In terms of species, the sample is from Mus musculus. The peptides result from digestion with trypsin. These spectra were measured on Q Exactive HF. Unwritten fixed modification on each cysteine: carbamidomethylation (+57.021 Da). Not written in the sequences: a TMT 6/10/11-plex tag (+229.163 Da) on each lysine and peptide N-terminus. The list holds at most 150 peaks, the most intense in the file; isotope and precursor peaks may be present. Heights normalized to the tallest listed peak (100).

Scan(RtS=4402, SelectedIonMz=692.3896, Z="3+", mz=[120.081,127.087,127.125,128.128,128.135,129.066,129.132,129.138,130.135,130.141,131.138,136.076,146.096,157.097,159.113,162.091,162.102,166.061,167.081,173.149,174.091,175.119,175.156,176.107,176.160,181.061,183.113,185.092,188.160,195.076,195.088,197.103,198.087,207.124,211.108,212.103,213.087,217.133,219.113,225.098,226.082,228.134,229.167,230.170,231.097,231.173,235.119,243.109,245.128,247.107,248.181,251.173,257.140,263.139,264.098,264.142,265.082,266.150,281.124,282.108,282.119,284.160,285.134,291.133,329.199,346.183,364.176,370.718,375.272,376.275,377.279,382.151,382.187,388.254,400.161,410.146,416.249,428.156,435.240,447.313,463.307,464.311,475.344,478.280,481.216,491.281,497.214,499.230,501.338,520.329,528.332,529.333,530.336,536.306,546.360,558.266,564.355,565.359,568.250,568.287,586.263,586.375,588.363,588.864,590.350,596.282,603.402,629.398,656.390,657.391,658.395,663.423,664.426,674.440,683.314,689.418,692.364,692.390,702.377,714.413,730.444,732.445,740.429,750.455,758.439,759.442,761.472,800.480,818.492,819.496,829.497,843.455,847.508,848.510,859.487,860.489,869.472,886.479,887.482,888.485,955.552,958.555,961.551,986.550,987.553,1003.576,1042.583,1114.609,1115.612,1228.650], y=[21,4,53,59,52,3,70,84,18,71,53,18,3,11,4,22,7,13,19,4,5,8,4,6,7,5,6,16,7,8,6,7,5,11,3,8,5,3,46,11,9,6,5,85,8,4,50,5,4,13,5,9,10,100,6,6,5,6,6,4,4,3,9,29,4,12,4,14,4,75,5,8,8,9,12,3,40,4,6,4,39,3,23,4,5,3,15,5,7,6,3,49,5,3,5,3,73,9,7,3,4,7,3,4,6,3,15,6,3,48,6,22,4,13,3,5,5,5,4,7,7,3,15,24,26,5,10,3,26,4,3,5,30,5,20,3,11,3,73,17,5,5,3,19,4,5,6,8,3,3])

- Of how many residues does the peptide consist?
  The peptide is 14 residues long.

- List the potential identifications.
  - WLQTEVQNPSVTSK: firm, 99%

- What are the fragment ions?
  reporter ion: 127.13
reporter ion: 128.13
reporter ion: 128.14
reporter ion: 129.13
reporter ion: 129.14
reporter ion: 130.14
reporter ion: 130.14
reporter ion: 131.14
cleaved tag: 230.17
cleaved tag isotope: 231.17
int. PSV-H2O: 266.15
int. PSV: 284.16
y1: 376.28
y1 isotope: 377.28
a1: 388.25
b1: 416.25
y2: 463.31
y2 isotope: 464.31
a2: 501.34
b2: 529.33
b2 isotope: 530.34
y8-H2O²⁺: 536.31
y3: 564.36
y3 isotope: 565.36
a3: 629.40
b3: 657.39
b3 isotope: 658.40
y4: 663.42
y4 isotope: 664.43
prec³⁺: 692.39
a4: 730.44
y5-H2O: 732.45
b4-H2O: 740.43
y5: 750.46
b4: 758.44
b4 isotope: 759.44
y6-H2O: 829.50
y6: 847.51
y6 isotope: 848.51
a5: 859.49
a5 isotope: 860.49
b5-H2O: 869.47
b5: 887.48
b5 isotope: 888.49
a6: 958.56
y7: 961.55
b6: 986.55
b6 isotope: 987.55
b7: 1114.61
b7 isotope: 1115.61
b8: 1228.65